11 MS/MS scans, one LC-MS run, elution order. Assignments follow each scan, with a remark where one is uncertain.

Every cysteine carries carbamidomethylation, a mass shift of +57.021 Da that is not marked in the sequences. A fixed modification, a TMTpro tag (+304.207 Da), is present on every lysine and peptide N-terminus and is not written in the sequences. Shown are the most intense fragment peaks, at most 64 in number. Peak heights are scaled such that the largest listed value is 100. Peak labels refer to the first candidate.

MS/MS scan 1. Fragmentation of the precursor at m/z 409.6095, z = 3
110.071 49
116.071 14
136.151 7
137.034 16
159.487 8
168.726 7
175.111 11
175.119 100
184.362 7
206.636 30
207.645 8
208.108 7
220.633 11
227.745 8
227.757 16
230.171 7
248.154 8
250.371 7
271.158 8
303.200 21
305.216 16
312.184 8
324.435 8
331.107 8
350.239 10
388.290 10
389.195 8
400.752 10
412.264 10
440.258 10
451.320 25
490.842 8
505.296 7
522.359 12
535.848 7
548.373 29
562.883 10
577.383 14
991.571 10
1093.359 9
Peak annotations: none
Best candidate: not identified

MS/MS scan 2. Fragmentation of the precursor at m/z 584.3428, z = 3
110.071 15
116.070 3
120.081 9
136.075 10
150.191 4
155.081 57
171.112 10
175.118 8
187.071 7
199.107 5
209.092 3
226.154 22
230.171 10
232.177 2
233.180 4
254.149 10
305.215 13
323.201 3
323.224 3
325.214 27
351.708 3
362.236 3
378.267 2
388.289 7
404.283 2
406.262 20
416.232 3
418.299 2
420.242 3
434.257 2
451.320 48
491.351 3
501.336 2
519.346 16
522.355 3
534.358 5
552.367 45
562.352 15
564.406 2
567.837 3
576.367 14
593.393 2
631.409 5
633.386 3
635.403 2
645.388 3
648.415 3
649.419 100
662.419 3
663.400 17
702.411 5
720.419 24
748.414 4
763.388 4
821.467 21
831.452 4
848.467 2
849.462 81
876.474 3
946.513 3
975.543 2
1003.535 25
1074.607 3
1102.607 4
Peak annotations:
155.081  int PG
171.112  int IG
187.071  int GE
199.107  int PT
254.149  int PGV
305.215  intact tag
325.214  y3++
378.267  a1+
406.262  b1+
451.320  y1+
491.351  a2+
501.336  b2-H2O+
519.346  b2+
534.358  y2-H2O+
552.367  y2+
576.367  b3+
631.409  y3-H2O+
635.403  a4+
645.388  b4-H2O+
649.419  y3+
663.400  b4+
702.411  b5-H2O+
720.419  b5+
821.467  a6+
831.452  b6-H2O+
849.462  b6+
946.513  b7+
975.543  a8+
1003.535  b8+
1074.607  a9+
1102.607  b9+
Best candidate: TIGSGEPGVPTK
Confidence in the match: 99%
Competing matches: none

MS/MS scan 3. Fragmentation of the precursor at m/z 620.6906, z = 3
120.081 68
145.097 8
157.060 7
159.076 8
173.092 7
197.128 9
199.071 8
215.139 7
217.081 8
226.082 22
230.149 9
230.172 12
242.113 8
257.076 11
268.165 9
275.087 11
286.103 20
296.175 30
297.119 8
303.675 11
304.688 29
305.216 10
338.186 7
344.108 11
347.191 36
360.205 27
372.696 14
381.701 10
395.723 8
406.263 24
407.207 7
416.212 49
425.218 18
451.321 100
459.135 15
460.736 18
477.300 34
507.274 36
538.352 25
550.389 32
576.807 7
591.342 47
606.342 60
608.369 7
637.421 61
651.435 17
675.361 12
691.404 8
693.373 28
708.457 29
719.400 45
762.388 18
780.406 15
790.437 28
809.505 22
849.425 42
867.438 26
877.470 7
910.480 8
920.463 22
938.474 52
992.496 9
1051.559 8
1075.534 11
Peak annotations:
145.097  int TA-CO
159.076  int SA
173.092  int TA
197.128  int LT-H2O
215.139  int LT
305.216  intact tag
451.321  y1+
507.274  b2+
550.389  y2+
606.342  b3+
637.421  y3+
675.361  b4-H2O+
693.373  b4+
708.457  y4+
780.406  b5+
809.505  y5+
849.425  b6-H2O+
867.438  b6+
910.480  a7+
920.463  b7-H2O+
938.474  b7+
1051.559  b8+
Best candidate: SDVSSSALTASVK
Confidence in the match: 99%
Competing matches: none

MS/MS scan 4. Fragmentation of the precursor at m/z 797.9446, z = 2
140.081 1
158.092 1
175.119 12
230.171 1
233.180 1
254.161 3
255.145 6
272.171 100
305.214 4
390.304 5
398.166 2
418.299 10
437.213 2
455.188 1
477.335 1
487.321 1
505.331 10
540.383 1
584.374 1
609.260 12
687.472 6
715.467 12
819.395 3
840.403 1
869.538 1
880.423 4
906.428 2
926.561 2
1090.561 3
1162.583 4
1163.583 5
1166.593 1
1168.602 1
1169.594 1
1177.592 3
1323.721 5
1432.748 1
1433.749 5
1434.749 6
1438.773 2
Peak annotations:
158.092  y1-NH3+
175.119  y1+
254.161  y2-H2O+
255.145  y2-NH3+
272.171  y2+
305.214  intact tag
390.304  a1+
398.166  int PGAGD
418.299  b1+
437.213  int PGGPGA
477.335  a2+
487.321  b2-H2O+
505.331  b2+
584.374  b3-H2O+
687.472  a4+
715.467  b4+
869.538  b6+
880.423  y10+
926.561  b7+
1090.561  y12+
1177.592  y13+
1323.721  b12+
Best candidate: LSPLPGGPGAGDPR
Confidence in the match: 99%
Competing matches: none

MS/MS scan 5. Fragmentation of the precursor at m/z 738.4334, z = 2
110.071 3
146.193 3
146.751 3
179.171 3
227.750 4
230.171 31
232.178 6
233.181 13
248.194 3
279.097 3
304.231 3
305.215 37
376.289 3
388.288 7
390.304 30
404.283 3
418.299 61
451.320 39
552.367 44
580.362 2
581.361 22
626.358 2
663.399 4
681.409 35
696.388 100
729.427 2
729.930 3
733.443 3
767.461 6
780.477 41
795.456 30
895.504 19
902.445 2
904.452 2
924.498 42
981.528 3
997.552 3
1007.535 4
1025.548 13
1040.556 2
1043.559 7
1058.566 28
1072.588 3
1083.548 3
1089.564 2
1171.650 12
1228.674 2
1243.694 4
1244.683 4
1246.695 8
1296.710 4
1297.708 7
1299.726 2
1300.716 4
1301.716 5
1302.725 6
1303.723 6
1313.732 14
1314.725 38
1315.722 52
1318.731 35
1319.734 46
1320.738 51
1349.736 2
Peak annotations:
279.097  int YD
305.215  intact tag
390.304  a1+
418.299  b1+
451.320  y1+
552.367  y2+
581.361  b2+
663.399  y3-H2O+
681.409  y3+
696.388  b3+
729.427  parent-H2O++
729.930  parent-H2O++ 13C
767.461  a4+
780.477  y4+
795.456  b4+
895.504  y5+
924.498  b5+
997.552  a6+
1007.535  b6-H2O+
1025.548  b6+
1040.556  y6-H2O+
1058.566  y6+
Best candidate: LYDVETK
Confidence in the match: 99%
Competing matches: none

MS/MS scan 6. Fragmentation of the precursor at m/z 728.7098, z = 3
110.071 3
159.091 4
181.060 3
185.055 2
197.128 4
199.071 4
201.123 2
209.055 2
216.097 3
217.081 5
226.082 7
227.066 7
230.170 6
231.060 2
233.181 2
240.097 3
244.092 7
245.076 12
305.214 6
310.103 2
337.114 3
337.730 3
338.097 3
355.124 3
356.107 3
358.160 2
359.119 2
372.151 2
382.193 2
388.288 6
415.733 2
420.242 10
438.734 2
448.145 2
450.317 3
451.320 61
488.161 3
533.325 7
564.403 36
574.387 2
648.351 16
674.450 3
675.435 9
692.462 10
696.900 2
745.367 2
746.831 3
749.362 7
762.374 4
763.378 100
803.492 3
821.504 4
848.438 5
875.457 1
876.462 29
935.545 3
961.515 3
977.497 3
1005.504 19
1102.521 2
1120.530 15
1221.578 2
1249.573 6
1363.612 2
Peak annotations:
216.097  int EN-CO
217.081  int ED-CO
226.082  int EN-H2O
227.066  int ED-H2O
231.060  int DD
244.092  int EN
245.076  int ED
305.214  intact tag
358.160  int DIE
359.119  int DEN
372.151  int NEQ
420.242  b1+
451.320  y1+
488.161  int EDEN
533.325  b2+
564.403  y2+
648.351  b3+
674.450  y3-H2O+
675.435  y3-NH3+
692.462  y3+
745.367  b4-H2O+
763.378  b4+
803.492  y4-H2O+
821.504  y4+
876.462  b5+
935.545  y5+
1005.504  b6+
1102.521  b7-H2O+
1120.530  b7+
1221.578  a8+
1249.573  b8+
1363.612  b9+
Best candidate: DLDDIEDENEQLK
Confidence in the match: 99%
Competing matches: none

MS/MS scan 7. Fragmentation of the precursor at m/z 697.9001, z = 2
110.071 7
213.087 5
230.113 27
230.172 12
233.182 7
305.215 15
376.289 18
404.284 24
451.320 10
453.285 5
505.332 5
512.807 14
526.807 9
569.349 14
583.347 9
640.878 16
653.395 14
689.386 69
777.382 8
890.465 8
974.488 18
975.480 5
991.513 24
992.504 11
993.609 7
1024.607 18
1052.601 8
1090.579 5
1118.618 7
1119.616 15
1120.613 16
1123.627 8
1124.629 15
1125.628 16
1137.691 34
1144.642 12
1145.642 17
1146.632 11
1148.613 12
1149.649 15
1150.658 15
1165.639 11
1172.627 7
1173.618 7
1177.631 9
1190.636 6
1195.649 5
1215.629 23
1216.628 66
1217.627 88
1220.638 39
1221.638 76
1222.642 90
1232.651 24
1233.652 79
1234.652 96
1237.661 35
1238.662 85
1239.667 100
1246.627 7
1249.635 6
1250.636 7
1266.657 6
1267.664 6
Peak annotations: none
Best candidate: not identified

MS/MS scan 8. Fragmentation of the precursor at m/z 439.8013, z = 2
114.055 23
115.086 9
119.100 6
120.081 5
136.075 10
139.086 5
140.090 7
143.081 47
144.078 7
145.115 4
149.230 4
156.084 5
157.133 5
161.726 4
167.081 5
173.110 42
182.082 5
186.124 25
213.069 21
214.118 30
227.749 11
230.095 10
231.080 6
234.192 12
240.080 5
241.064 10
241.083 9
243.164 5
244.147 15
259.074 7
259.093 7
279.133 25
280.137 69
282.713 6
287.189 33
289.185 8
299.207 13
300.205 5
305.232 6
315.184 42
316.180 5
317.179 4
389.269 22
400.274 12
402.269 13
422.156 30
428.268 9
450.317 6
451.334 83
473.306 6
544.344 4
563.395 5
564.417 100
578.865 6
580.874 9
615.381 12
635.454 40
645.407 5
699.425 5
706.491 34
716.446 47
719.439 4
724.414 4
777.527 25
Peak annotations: none
Best candidate: no confident match

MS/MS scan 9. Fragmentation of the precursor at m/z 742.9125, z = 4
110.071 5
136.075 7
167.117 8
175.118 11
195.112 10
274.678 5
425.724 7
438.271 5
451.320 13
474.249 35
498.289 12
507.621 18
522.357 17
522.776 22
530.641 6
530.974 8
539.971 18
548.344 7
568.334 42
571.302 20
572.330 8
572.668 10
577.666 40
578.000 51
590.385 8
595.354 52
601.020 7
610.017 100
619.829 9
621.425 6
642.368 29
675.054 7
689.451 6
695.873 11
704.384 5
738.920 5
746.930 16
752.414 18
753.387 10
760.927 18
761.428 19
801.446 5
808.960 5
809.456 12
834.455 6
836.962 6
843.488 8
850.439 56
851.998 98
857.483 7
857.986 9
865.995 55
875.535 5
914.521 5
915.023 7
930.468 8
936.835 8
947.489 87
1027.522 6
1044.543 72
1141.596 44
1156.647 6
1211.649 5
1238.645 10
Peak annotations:
167.117  int PP-CO
175.118  y1+
195.112  int PP
274.678  b2++
425.724  y8++
474.249  y9++
507.621  b11+++
522.776  y10++
539.971  b12+++
548.344  b2+
571.302  y11++
577.666  b13+++
578.000  b13+++ 13C
610.017  b14+++
619.829  y12++
642.368  b15+++
695.873  b10-NH3++
704.384  b10++
752.414  b11-NH3++
753.387  y7+
760.927  b11++
761.428  b11++ 13C
809.456  b12++
850.439  y8+
857.483  b13-NH3++
857.986  b13-NH3++ 13C
865.995  b13++
914.521  b14++
915.023  b14++ 13C
930.468  y9-NH3+
947.489  y9+
1027.522  y10-NH3+
1044.543  y10+
1141.596  y11+
1238.645  y12+
Best candidate: SRPPEERPPGLPLPPPPPSSSAVFR
Confidence in the match: 99%
Competing matches: none

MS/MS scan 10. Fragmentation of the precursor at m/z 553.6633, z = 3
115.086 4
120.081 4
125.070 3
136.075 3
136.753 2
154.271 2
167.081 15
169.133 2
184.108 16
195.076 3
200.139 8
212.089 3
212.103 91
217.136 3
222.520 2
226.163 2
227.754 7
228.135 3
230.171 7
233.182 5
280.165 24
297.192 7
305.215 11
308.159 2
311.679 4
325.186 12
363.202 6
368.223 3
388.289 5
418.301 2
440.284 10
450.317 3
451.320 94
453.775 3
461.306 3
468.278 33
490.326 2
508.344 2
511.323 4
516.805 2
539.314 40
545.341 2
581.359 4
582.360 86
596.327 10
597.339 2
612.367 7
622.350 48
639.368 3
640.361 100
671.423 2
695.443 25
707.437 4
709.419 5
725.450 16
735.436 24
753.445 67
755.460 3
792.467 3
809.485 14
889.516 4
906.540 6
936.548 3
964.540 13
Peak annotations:
136.075  Imm-Y
184.108  int PN-CO
200.139  int NI-CO
212.103  int PN
226.163  y1++
228.135  int NI
305.215  intact tag
325.186  int LPN
440.284  a1+
451.320  y1+
453.775  y5++
468.278  b1+
511.323  a2+
539.314  b2+
582.360  y2+
612.367  a3+
622.350  b3-H2O+
640.361  b3+
695.443  y3+
725.450  a4+
735.436  b4-H2O+
753.445  b4+
792.467  y4-NH3+
809.485  y4+
889.516  y5-NH3+
906.540  y5+
936.548  a6+
964.540  b6+
Best candidate: YATLPNIMK
Confidence in the match: 99%
Competing matches: none

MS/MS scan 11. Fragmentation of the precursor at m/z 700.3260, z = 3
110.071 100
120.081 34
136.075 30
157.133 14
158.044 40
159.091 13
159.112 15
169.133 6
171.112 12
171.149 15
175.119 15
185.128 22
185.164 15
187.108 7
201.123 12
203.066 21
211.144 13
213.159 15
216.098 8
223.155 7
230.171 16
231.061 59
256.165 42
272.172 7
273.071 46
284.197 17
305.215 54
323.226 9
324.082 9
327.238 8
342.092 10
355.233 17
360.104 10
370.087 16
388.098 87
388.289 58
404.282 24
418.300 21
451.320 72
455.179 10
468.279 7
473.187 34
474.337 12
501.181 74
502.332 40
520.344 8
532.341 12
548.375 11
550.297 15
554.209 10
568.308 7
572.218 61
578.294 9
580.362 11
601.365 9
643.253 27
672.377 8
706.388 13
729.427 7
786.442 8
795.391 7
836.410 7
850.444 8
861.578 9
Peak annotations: none
Best candidate: no peptide assigned

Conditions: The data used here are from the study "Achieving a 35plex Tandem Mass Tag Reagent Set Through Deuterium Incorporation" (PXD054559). The sample was sourced from Homo sapiens. Conditions of this sample: material: cells. enzyme=trypsin. Precursor fragmentation: HCD.